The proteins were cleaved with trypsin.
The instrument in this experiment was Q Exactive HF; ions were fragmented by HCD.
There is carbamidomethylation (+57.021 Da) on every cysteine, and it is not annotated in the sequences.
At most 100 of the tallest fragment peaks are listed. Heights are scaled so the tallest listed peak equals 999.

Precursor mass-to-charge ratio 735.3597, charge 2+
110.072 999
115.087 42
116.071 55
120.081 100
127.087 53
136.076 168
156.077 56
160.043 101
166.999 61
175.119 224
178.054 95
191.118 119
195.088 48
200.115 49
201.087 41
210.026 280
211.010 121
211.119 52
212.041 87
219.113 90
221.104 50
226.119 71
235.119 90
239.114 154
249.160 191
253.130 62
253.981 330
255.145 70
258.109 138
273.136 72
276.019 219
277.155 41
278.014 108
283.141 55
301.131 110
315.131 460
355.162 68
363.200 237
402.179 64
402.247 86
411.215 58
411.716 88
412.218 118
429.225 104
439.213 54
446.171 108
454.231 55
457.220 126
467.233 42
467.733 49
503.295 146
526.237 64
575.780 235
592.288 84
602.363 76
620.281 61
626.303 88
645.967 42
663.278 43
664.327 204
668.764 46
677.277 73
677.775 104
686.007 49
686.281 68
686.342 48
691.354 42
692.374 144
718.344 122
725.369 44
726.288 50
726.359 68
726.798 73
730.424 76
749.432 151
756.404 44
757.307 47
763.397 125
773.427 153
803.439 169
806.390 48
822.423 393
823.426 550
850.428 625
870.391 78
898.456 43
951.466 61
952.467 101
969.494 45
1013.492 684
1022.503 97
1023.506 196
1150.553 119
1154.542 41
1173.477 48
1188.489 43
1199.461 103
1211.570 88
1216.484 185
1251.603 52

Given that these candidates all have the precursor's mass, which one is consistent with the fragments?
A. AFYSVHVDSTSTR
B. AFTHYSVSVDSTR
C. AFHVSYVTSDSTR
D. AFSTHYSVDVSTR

Option B: AFTHYSVSVDSTR. Matching b and y ions: 5 for A, 14 for B, 5 for C and 6 for D.

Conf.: secure, 99%
Explained peaks:
  110.07 H immonium
  120.08 F immonium
  136.08 Y immonium
  175.12 y1
  191.12 a2
  219.11 b2
  363.20 y3
  402.18 internal THY
  429.23 a4
  439.21 b4-H2O
  457.22 b4
  575.78 y10++
  592.29 a5
  620.28 b5
  626.30 y11++
  664.33 y6
  763.40 y7
  806.39 b7
  850.43 y8
  1013.49 y9
  1150.55 y10
  1251.60 y11